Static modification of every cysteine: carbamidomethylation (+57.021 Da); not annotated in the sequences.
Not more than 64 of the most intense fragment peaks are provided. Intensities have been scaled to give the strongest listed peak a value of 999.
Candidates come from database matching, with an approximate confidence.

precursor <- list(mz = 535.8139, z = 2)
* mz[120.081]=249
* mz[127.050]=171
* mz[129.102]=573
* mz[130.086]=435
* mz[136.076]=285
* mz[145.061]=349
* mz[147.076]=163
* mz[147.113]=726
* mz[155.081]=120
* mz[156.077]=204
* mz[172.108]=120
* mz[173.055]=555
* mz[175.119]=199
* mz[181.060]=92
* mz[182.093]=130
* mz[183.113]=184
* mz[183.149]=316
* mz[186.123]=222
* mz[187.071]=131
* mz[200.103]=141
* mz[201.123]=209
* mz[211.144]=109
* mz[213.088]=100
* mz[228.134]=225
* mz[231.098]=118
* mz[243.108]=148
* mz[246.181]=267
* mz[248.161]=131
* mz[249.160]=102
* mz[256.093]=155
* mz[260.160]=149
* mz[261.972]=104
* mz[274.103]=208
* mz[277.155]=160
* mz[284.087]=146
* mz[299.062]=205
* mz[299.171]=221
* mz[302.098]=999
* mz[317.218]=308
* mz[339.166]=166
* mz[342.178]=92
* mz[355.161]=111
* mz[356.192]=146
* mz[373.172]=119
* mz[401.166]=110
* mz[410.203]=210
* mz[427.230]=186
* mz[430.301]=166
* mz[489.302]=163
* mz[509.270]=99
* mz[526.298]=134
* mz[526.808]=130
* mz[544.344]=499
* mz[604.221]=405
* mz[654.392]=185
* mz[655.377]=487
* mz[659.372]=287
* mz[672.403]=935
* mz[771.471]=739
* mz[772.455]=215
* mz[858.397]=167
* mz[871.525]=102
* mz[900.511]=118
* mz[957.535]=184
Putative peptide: QAVIAEQLAK
Chance of being right: 0.65
Close rivals: none close
Observed mass: 1069.613 Da
Assignments:
147.113 y1
659.372 y6
772.455 y7
871.525 y8
200.103 b2
299.171 b3
129.102 y1-18
130.086 y1-17
201.123 y2-17
182.093 b2-18
172.108 a2
526.808 parent-18^2

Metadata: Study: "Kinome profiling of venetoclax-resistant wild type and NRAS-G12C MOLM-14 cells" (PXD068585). The analysed material came from Homo sapiens. Conditions of this sample: strain: MOLM-14; material: cells; genotype: NRAS G12C; extract: multiplexed kinase inhibitor bead enrichment. Protease for the digest: trypsin. The peptide ions were fragmented by HCD; the mass spectrometer was Q Exactive HF.